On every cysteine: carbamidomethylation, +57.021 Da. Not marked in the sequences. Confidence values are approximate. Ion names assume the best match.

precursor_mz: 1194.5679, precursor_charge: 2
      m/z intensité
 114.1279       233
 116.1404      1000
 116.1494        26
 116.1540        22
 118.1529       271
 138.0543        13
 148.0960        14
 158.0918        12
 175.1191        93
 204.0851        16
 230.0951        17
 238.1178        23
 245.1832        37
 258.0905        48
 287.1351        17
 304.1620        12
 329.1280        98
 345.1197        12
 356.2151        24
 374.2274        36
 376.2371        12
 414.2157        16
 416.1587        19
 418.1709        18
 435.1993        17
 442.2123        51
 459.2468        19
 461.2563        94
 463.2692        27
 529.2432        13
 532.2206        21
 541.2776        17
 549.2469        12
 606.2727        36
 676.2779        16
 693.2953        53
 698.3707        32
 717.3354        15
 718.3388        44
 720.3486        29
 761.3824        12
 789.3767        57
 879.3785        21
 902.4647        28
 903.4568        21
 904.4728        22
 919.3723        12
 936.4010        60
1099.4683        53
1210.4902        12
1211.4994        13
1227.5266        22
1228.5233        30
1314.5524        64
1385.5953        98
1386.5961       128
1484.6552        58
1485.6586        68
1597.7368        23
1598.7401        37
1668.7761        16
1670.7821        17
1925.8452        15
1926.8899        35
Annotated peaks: 175.1191 (y1+), 304.1620 (y2+), 435.1993 (y3+), 549.2469 (y4+), 606.2727 (y5+), 693.2953 (y6+), 879.3785 (y7+), 936.4010 (y8+), 1099.4683 (y9+), 1227.5266 (y10+), 1314.5524 (y11+), 1385.5953 (y12+), 1484.6552 (y13+), 1597.7368 (y14+), 1668.7761 (y15+), 1925.8452 (y17+), 376.2371 (b3+), 463.2692 (b4+), 720.3486 (b6+), 904.4728 (b8+), 158.0918 (y1-NH3+), 287.1351 (y2-NH3+), 418.1709 (y3-NH3+), 532.2206 (y4-NH3+), 676.2779 (y6-NH3+), 919.3723 (y8-NH3+), 1210.4902 (y10-NH3+), 118.1529 (a1+), 329.1280 (internal-PCA), 345.1197 (internal-SPC), 416.1587 (internal-SPCA), 442.2123 (internal-PCAL), 541.2776 (internal-PCALV), 1211.4994 (y10-NH3+ iso1), 1228.5233 (y10+ iso1), 1386.5961 (y12+ iso1), 1485.6586 (y13+ iso1), 1598.7401 (y14+ iso1)
Likeliest peptide: [Dimethyl:2H(4)]-LTESPCALVASQYGWSGNMER
Chance of being right: 0.90
Modifications: a deuterated dimethyl label on the N-terminus
Matched intensity: 45%
Source protein: Endoplasmin (Hsp90b1, P08113)
Location: 640-660
Protein's organism: Mus musculus
Order taken from the database: L1-E3, P5-C6

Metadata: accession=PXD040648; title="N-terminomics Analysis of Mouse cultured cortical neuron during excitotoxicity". Sample: Mus musculus. Sample details: strain: C57BL/6; material: primary cortical neurons (embryonic, 7 days in vitro); medium: neurobasal medium with B27; extract: N-terminal peptide enrichment (TAILS); fraction: fraction 1. Protease used: trypsin. Fragmentation was carried out by HCD, with LTQ Orbitrap as the instrument.